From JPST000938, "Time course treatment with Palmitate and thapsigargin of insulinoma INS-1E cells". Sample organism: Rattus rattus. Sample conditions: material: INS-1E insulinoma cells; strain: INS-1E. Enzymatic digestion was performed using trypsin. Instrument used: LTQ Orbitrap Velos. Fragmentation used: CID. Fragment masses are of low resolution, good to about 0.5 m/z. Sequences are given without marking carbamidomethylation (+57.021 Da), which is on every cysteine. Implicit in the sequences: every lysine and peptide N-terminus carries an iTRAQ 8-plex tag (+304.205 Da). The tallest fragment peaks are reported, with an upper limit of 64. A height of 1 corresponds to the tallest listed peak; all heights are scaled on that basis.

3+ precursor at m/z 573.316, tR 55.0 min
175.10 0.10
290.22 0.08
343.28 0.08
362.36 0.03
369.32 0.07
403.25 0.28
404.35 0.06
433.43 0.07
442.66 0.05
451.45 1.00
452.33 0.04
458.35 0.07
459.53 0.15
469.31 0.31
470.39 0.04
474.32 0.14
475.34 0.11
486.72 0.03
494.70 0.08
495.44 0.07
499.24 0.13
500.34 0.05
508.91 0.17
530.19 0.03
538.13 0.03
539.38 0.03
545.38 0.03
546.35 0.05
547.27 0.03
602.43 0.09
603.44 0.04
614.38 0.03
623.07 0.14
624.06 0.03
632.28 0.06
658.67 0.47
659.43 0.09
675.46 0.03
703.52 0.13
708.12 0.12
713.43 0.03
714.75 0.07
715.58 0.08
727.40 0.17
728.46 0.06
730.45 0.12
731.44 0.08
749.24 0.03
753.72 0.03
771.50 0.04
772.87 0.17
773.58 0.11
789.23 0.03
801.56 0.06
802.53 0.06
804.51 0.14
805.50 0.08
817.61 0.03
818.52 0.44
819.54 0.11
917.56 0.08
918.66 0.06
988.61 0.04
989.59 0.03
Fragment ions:
- y1, 175.10
- y2, 290.22
- y3, 403.25
- y3+i, 404.35
- b1, 433.43
- b5^2, 459.53
- y4, 474.32
- b6^2, 494.70
- b2, 546.35
- y5, 602.43
- y5+i, 603.44
- b8^2, 623.07
- b9^2, 658.67
- b3, 675.46
- y6-17, 713.43
- y6, 730.45
- b11^2, 772.87
- y7, 801.56
- b4, 804.51
- b4+i, 805.50
- b5, 917.56
- b5+i, 918.66
- b6, 988.61
Suggested sequence: QLEELAQQAIDR
Chance of being right: 99%
Calculated mass: 1716.9313 Da
Cleavages seen: 11 of 11
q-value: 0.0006
Source protein: Glutathione synthetase (Gss, P46413)
Precursor neutral mass: 1716.926 Da